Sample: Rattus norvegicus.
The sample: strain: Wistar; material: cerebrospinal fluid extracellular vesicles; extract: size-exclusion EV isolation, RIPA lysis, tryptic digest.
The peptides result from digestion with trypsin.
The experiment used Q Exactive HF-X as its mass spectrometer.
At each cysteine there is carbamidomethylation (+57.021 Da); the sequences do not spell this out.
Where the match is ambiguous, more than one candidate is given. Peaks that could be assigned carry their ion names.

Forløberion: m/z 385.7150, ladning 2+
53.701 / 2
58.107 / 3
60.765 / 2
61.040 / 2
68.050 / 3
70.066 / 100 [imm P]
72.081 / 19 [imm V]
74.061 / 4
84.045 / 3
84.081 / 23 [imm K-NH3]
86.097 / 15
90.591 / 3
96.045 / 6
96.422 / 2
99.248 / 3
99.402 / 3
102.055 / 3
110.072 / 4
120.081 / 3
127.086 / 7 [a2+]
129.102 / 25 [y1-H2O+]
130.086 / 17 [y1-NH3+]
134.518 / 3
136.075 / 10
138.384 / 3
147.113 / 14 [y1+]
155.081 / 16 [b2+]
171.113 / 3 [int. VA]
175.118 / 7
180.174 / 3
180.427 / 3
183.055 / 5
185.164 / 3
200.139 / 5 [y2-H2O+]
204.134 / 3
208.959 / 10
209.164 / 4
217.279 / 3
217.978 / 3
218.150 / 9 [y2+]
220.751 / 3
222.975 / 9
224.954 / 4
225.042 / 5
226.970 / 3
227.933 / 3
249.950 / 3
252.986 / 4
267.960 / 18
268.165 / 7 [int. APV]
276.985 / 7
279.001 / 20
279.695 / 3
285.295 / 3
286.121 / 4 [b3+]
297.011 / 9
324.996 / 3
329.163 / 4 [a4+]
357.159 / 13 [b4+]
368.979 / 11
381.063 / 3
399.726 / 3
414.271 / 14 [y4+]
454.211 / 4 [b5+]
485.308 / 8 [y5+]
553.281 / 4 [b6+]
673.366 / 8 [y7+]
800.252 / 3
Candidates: {"PGMAPVAK": "99%"}
Calculated mass: 769.4156 Da | Precursor mass error: -0.3 ppm | Intensity explained: 56% | Cleavages seen: 7 of 7 | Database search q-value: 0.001 | Precursor neutral mass: 769.415 Da | Specificity: one end was not made by the enzyme | Residues whose order the peaks leave open: none